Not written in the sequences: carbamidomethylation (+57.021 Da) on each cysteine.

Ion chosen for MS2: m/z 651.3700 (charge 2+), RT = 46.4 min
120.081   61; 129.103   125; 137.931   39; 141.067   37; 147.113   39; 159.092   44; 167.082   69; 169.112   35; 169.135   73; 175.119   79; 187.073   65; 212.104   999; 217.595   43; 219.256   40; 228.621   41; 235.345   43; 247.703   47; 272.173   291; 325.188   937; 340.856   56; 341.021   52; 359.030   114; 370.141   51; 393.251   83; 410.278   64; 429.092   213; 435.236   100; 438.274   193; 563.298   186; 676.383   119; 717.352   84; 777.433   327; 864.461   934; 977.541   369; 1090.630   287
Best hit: PNLLSTLQYPR
Probability correct: 0.90
Mods: none
Calculated mass: 1300.7139 Da
Bonds covered: 9 of 10
Protein: Disabled homolog 2-interacting protein (DAB2IP, Q5VWQ8)
Neutral mass: 1300.725 Da
Stretches of unproven order: P1-N2
Matched peaks:
120.081   61 <?>; 129.103   125 <?>; 137.931   39 <?>; 141.067   37 <?>; 147.113   39 <?>; 159.092   44 <?>; 167.082   69 <?>; 169.112   35 <?>; 169.135   73 <?>; 175.119   79 <y1>; 187.073   65 <?>; 212.104   999 <b2>; 217.595   43 <?>; 219.256   40 <?>; 228.621   41 <?>; 235.345   43 <?>; 247.703   47 <?>; 272.173   291 <y2>; 325.188   937 <b3>; 340.856   56 <?>; 341.021   52 <?>; 359.030   114 <?>; 370.141   51 <?>; 393.251   83 <?>; 410.278   64 <a4>; 429.092   213 <?>; 435.236   100 <y3>; 438.274   193 <b4>; 563.298   186 <y4>; 676.383   119 <y5>; 717.352   84 <?>; 777.433   327 <y6>; 864.461   934 <y7>; 977.541   369 <y8>; 1090.630   287 <y9>

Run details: This one is from Homo sapiens. Peptides were fragmented with HCD.